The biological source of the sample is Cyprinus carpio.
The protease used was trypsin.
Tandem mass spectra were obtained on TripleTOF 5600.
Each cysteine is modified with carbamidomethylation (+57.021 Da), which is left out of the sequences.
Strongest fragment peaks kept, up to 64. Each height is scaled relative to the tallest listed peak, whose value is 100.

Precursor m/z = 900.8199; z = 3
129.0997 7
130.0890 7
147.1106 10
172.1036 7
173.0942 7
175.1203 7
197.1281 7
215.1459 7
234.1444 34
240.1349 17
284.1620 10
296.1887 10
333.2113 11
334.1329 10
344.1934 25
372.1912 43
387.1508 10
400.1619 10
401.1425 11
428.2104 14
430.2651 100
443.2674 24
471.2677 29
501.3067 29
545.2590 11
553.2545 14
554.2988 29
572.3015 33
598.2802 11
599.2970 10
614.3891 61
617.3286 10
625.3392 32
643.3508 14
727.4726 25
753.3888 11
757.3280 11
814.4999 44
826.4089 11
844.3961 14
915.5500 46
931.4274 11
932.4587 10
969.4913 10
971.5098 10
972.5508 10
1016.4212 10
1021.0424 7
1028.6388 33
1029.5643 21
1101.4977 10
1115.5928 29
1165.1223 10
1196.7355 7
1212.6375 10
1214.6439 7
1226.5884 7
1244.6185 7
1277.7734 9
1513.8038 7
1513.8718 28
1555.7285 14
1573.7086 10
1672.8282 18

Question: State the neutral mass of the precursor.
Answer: 2699.438 Da, obtained as 3 × (m/z − 1.00728).

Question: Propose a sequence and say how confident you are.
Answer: [-17.0265]-QFLVTASNSQKPSDSVLTSLLAPVSK (confident)

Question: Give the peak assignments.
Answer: y1 (147.1106), PV internal (197.1281), y2 (234.1444), PVS internal (284.1620), y3 (333.2113), a3 (344.1934), b3 (372.1912), PSDS internal (387.1508), KPSD internal (428.2104), y4 (430.2651), a4 (443.2674), b4 (471.2677), y5 (501.3067), b5-18 (554.2988), b5 (572.3015), y6 (614.3891), b6-18 (625.3392), b6 (643.3508), y7 (727.4726), y8 (814.4999), b8-18 (826.4089), y9 (915.5500), y20-17^2 (1021.0424), y10 (1028.6388), y20^2 (1029.5643), y22^2 (1115.5928), y23^2 (1165.1223), y12-18 (1196.7355), y15 (1513.8718), b15-18 (1555.7285), b16 (1672.8282)

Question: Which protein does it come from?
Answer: Adenylyl cyclase-associated protein (A0A8C1SEA1), residues 82 to 107; number of other genes with the same peptide: 4.